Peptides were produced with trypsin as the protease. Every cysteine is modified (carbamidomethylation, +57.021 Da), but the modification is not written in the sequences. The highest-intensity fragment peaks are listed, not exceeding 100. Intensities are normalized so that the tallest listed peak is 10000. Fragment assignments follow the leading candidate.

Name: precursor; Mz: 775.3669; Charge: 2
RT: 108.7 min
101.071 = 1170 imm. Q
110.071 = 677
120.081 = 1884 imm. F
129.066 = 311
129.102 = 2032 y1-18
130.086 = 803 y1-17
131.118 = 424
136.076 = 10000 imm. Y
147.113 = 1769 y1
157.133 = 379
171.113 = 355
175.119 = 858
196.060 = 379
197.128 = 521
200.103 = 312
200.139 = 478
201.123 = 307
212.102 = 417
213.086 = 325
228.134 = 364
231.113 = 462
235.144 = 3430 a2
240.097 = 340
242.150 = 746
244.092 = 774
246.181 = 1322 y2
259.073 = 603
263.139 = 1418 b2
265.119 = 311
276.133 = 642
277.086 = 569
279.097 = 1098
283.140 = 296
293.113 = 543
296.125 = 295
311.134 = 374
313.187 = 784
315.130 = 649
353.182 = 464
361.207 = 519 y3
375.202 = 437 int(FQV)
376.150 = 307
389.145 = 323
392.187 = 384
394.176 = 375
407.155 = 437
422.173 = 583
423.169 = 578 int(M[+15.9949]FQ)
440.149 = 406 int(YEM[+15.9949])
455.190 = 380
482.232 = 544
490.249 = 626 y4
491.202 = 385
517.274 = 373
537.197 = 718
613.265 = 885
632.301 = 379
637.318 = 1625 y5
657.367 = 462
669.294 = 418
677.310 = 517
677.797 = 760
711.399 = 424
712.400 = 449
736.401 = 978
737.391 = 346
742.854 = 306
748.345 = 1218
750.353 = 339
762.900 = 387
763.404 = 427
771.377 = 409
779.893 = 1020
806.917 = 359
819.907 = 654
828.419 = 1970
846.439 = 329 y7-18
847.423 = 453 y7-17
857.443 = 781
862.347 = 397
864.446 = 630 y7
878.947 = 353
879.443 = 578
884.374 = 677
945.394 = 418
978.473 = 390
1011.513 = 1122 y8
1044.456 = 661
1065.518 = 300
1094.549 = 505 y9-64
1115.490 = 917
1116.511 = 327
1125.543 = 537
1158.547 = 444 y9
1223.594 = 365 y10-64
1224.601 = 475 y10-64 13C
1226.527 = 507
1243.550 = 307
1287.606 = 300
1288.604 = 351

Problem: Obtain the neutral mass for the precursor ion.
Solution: 1548.719 Da, which is the difference m/z − 1.00728 multiplied by 2.

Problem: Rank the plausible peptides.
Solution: VYEM[+15.9949]FQVFEDVK
Chance of being right: 99%

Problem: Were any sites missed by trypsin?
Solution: None present.

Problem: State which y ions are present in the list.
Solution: y1, y2, y3, y4, y5, y7, y8 and y9.